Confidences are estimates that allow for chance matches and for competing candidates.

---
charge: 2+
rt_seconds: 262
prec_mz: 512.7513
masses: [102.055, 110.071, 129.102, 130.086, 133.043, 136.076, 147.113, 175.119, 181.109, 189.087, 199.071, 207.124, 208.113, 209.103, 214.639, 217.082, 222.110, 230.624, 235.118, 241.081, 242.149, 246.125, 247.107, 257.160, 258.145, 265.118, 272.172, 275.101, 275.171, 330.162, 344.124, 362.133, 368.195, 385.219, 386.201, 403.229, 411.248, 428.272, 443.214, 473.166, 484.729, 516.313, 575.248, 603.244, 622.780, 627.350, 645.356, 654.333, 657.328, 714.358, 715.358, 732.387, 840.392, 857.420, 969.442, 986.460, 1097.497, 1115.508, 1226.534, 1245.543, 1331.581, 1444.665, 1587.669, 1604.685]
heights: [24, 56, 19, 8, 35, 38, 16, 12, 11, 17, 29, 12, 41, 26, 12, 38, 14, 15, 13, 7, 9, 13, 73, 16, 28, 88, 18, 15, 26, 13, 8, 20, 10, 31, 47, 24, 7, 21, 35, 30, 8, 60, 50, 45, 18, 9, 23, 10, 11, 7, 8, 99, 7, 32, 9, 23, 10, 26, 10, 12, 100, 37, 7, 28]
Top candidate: EYSEIQQK
Match confidence: firm, 99%
Modified residues: none | Formula: C44H69N11O17 | Theoretical neutral mass: 1023.4873 Da | Precursor mass error: +0.7 ppm | Backbone bonds with an ion: 6 of 7 | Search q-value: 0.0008 | Precursor neutral mass: 1023.488 Da | Order not fixed by the main ion series: E1-Y2
Peaks accounted for: 147.113 -> y1 +K, 275.171 -> y2 +Q, 403.229 -> y3 +Q, 516.313 -> y4 +I, 645.356 -> y5 +E, 732.387 -> y6 +S, 129.102 -> y1-H2O, 130.086 -> y1-NH3, 257.160 -> y2-H2O, 258.145 -> y2-NH3, 385.219 -> y3-H2O, 386.201 -> y3-NH3, 627.350 -> y5-H2O, 715.358 -> y6-NH3, 275.101 -> b2-H2O, 362.133 -> b3-H2O, 102.055 -> a1, 265.118 -> a2, 330.162 -> SEI internal, 136.076 -> immonium Y

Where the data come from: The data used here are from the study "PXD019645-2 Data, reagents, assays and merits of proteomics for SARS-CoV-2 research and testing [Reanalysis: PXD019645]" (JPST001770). The digest was prepared with trypsin. Measured on Orbitrap Fusion Lumos.